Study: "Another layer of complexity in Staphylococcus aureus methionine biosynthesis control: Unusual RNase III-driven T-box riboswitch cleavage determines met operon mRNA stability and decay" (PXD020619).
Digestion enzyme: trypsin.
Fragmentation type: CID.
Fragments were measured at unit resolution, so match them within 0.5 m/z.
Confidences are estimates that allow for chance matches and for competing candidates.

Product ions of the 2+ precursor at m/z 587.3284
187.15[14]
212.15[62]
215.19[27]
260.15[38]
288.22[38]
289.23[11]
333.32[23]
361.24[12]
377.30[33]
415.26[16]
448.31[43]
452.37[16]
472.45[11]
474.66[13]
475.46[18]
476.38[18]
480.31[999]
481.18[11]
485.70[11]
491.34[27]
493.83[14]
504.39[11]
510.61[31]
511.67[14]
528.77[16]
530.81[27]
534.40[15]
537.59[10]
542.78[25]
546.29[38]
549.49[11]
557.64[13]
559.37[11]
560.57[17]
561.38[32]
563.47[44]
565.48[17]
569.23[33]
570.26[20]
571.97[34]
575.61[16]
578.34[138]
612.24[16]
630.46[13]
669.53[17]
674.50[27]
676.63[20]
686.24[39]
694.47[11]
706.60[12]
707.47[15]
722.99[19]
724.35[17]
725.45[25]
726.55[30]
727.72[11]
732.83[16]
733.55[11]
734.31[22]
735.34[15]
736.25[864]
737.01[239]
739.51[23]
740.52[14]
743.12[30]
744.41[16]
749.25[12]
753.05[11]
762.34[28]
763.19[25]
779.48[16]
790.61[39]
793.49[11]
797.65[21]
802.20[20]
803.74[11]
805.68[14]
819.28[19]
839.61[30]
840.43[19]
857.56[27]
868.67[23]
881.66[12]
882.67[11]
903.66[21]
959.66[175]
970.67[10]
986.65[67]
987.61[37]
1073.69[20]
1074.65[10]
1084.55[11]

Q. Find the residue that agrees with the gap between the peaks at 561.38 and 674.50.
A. A residue mass of 113.08, that of leucine or isoleucine (L/I), matches the observed gap of 113.12.

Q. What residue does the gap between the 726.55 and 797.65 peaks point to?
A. Observed difference: 71.10. Matching residue: alanine (A). Residue mass: 71.04.

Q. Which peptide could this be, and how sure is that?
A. ITPGMILAAMR
Probability: 0.99

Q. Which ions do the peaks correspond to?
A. b2+ = 215.19 | y2-H2O+ = 288.22 | y3+ = 377.30 | y4+ = 448.31 | y9++ = 480.31 | y10++ = 530.81 | y5+ = 561.38 | prec-H2O++ = 578.34 | y6+ = 674.50 | b7+ = 726.55 | b7+ isotope = 727.72 | b8+ = 797.65 | b9+ = 868.67 | y9+ = 959.66

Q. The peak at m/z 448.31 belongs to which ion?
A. m/z 448.31 is assigned as y4+, that is, the last 4 residues (AAMR), charge 1+.

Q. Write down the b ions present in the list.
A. b2, b7, b8 and b9.

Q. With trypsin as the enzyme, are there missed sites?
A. No missed cleavages.